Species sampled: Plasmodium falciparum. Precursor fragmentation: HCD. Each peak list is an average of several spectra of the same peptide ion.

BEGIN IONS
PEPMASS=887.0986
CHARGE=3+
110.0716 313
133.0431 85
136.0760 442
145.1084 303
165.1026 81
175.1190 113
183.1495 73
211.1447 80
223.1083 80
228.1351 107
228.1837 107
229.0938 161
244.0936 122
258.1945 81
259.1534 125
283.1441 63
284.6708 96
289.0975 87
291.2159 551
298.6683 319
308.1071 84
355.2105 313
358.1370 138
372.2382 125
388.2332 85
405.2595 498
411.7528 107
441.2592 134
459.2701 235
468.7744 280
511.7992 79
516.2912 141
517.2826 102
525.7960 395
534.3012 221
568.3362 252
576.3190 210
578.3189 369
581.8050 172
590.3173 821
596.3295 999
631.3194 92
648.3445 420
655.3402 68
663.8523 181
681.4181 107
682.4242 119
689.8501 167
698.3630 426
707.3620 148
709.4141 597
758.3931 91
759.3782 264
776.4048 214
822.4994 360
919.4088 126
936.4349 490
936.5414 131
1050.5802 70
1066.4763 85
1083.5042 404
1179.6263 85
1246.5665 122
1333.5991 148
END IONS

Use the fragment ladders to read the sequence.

The 3+ precursor ion, m/z 887.0986, has neutral mass 2658.274 Da.

Series: y; read from: C-terminus; start: water plus a proton (19.018):
y1 291.2159: +272.1981 = K(+144.10)
y2 405.2595: +114.0436 = N
y3 534.3012: +129.0417 = E
y4 648.3445: +114.0433 = N
y5 776.4048: +128.0603 = Q
y? 936.4349: +160.0301 = a gap consistent with C + G
y? 1083.5042: +147.0693 = F
y? 1246.5665: +163.0623 = Y
y? 1333.5991: +87.0326 = S
MH+ - last y ion: 1325.68 = residues left unassigned

From the N-terminus, the b series, with one proton (1.007) as its origin:
b1 259.1534: +258.1461 = N with the terminal +144.10
b2 372.2382: +113.0848 = L/I
b3 459.2701: +87.0319 = S
b4 596.3295: +137.0594 = H
b5 709.4141: +113.0846 = L/I
b6 822.4994: +113.0853 = L/I
b7 936.5414: +114.0420 = N
b8 1050.5802: +114.0388 = N
b9 1179.6263: +129.0461 = E

The complement of y 1333.5991 lies 147.06 from b 1179.6263: F

That gives [iTRAQ4plex]-NLSHLLNNEFSYF[gap 160.0301]QNENK[iTRAQ4plex]; these steps do not settle the rest. Any L could be I.

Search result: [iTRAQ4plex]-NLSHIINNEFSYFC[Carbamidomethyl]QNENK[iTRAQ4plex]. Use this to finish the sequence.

160.0301 = C[Carbamidomethyl] (calculated 160.031)
The peptide's calculated mass is 2658.274 Da.

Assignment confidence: confident
Assignments: b4 596.3295, b9^2+ 590.3173, b5 709.4141, y1 291.2159, y2 405.2595, y6 936.4349, Y immonium 136.0760, b11-H2O^2+ 698.3630, y4 648.3445, y7 1083.5042, b8^2+ 525.7960, b4-H2O 578.3189, b6 822.4994, b4^2+ 298.6683, H immonium 110.0716, b5^2+ 355.2105, intact tag 145.1084, b7^2+ 468.7744, y5-NH3 759.3782, a4 568.3362, b3 459.2701, y3 534.3012, y5 776.4048, b10^2+ 663.8523, b9-NH3^2+ 581.8050, internal-NN 229.0938, y9 1333.5991, b11^2+ 707.3620, y3-H2O 516.2912, internal-NNE 358.1370, b3-H2O 441.2592, b7 936.5414, y13^2+ 919.4088, b2 372.2382, b1 259.1534, y8 1246.5665, internal-NE 244.0936, internal-IN 228.1351, a5 681.4181, b6^2+ 411.7528, y4-NH3 631.3194, y5-H2O 758.3931, internal-C[Carbamidomethyl]Q 289.0975, C(cam) immonium 133.0431, y2-NH3 388.2332, y7-NH3 1066.4763, b9 1179.6263, internal-FC[Carbamidomethyl] 308.1071, b8 1050.5802, b10-NH3^2+ 655.3402